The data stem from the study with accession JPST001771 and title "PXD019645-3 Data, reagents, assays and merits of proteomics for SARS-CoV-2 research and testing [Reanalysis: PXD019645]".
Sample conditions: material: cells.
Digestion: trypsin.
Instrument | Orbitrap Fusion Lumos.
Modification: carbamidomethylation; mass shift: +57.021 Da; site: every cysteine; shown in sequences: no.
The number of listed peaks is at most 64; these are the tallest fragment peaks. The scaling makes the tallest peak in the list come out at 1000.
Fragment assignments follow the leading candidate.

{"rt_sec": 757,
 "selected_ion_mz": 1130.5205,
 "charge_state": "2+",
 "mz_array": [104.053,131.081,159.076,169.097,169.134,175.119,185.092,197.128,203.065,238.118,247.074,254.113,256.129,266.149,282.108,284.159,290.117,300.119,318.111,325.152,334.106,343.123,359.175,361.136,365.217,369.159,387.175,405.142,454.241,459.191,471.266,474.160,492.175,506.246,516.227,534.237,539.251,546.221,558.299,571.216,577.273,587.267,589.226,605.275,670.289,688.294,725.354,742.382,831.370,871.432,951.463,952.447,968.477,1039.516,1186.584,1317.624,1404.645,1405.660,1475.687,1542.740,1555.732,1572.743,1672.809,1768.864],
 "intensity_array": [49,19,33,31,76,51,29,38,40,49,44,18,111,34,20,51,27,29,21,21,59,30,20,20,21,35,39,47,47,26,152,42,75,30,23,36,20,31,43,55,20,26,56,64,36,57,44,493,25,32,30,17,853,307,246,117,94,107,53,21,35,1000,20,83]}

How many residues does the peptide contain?
Peptide length = 23 residues.

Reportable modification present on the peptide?
No, none.

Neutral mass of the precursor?
That works out to 2259.026 Da: (m/z − 1.00728) × 2.

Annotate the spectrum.
1572.74 y16, 968.48 y10, 742.38 y8, 1039.52 y11, 1186.58 y12, 471.27 y5, 1317.62 y13, 256.13 internal PAS, 1405.66 y14 isotope, 1404.65 y14, 1768.86 y18, 169.13 internal PV-CO, 492.18 b5, 605.28 internal PASMFA, 334.11 internal MDS, 688.29 b7, 589.23 b6, 571.22 b6-H2O, 1475.69 y15, 284.16 internal SPV, 175.12 y1, 238.12 internal PAS-H2O, 104.05 immonium M, 454.24 y5-NH3, 405.14 b4, 725.35 y8-NH3, 247.07 internal MD, 558.30 y6, 474.16 b5-H2O, 203.07 internal DS, 197.13 internal PV, 534.24 internal PASMF, 670.29 b7-H2O, 1555.73 y16-NH3, 266.15 internal SPV-H2O, 159.08 b2, 871.43 y9, 169.10 internal PA, 300.12 internal DSP, 185.09 internal SP, 290.12 b3, 365.22 internal PVPA, 318.11 internal AMD, 282.11 internal DSP-H2O, 131.08 a2

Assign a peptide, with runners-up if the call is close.
SAMDSPVPASMFAPEPSSPGAAR (secure, 99%)

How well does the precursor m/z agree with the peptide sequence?
theoretical_mz=1130.5223; error=-1.6 ppm.